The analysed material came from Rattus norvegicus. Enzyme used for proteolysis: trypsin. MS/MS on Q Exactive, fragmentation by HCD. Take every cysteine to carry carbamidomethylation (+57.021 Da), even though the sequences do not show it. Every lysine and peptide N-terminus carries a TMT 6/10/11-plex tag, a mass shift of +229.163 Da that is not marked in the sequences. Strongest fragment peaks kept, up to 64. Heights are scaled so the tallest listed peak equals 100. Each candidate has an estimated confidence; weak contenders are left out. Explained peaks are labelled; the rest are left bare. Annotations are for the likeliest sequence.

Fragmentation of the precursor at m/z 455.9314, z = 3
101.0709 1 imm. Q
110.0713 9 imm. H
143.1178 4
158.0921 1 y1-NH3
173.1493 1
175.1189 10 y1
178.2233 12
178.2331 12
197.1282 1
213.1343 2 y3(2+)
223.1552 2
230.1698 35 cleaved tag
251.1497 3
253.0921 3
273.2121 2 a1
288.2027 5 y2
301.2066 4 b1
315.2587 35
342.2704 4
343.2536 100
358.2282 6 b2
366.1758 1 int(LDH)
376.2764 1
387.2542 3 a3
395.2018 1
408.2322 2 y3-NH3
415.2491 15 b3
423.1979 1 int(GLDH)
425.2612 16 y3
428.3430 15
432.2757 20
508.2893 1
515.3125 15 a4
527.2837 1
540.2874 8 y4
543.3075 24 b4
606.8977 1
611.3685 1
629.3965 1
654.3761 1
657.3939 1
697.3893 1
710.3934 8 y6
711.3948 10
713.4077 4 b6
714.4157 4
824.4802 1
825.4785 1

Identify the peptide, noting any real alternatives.
AGGQLGLDHLR
Chance of being right: 99%
Not ruled out: none close

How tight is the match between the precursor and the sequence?
m/z calculated: 455.9315. Resulting error: -0.3 ppm.